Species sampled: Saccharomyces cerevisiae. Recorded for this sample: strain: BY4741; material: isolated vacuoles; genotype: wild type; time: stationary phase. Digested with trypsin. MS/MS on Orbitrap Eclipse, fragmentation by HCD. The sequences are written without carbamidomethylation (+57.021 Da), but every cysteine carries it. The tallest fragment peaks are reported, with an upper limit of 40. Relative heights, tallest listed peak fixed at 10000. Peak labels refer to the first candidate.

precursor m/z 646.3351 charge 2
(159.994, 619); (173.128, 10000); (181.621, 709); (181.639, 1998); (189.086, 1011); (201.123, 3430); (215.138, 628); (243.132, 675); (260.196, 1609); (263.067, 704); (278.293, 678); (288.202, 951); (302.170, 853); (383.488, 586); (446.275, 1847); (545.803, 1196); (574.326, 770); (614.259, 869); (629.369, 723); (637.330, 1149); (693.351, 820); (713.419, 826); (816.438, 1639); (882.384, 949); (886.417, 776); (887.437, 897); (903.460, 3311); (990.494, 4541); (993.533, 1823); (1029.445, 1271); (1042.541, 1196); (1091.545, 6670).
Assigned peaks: {"y2": 260.196, "y3": 446.275, "y6": 816.438, "y7": 903.460, "y8": 990.494, "y9": 1091.545, "b2": 201.123, "b3": 302.170, "a2": 173.128, "parent-H2O^2+": 637.330, "internal TS": 189.086, "internal LT": 215.138}
Best hit: SLTSSNQQWLK
Confidence: 99%
Modified residues: none; Chemical formula: C56H90N16O19; Calculated monoisotopic mass: 1290.6568 Da; Matched intensity: 66%; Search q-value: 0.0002; Source protein: Probable oxidoreductase AIM17 (AIM17, P23180); Taxon: Saccharomyces cerevisiae; Observed mass: 1290.656 Da; Cleavage: one end was not made by the enzyme